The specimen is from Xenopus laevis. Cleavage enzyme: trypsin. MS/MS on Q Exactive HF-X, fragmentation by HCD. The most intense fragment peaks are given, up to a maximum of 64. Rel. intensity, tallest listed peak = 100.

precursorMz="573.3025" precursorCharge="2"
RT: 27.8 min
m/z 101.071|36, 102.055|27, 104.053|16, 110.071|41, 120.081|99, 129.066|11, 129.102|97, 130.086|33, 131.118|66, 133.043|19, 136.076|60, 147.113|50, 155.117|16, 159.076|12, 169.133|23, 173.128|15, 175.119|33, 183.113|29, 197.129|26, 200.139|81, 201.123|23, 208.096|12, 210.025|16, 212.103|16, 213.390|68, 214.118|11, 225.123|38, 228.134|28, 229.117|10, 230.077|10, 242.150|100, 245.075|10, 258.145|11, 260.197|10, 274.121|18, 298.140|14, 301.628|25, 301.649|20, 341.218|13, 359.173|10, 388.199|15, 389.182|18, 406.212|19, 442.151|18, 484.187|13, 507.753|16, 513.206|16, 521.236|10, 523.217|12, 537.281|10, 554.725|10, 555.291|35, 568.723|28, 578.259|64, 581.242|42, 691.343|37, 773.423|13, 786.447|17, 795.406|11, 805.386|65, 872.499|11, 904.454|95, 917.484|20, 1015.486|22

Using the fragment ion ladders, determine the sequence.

Precursor at m/z 573.3025 and 2+, hence neutral mass 1144.590 Da.

y ladder as read from the C-terminus, with water plus a proton (19.018) as the base:
y1 147.113: +128.095 = K
y3 406.212: +259.099 = possibly C(+57.02) + V, or M + Q (order not shown)
y4 521.236: +115.024 = D
y5 578.259: +57.023 = G
y6 691.343: +113.084 = L/I
y7 805.386: +114.043 = N
y8 904.454: +99.068 = V
End of the y ladder to MH+: 241.14 = possibly L/I + Q (order not shown)

b series (read from the N-terminus; start 1.007, a proton):
b2 242.150: +241.143 = possibly L/I + Q (order not shown)
b3 341.218: +99.068 = V

Result: [241.143 Da]VNLGD[259.099 Da]K, incomplete where a mass is shown. Mass does not tell L from I, so L stands for either.

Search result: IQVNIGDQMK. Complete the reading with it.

241.143 Da is IQ, whose residues add up to 241.143.
259.099 Da is QM, whose residues add up to 259.099.
Its calculated mass is 1144.591 Da, and the precursor gives 1144.590.

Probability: 0.99
Peak assignments: 147.113 -> y_1, 406.212 -> y_3, 521.236 -> y_4, 578.259 -> y_5, 691.343 -> y_6, 805.386 -> y_7, 904.454 -> y_8, 242.150 -> b_2, 341.218 -> b_3, 129.102 -> y_1-18, 130.086 -> y_1-17, 388.199 -> y_3-18, 389.182 -> y_3-17, 1015.486 -> y_9-17, 507.753 -> y_9-18^2, 225.123 -> b_2-17, 101.071 -> immonium Q, 104.053 -> immonium M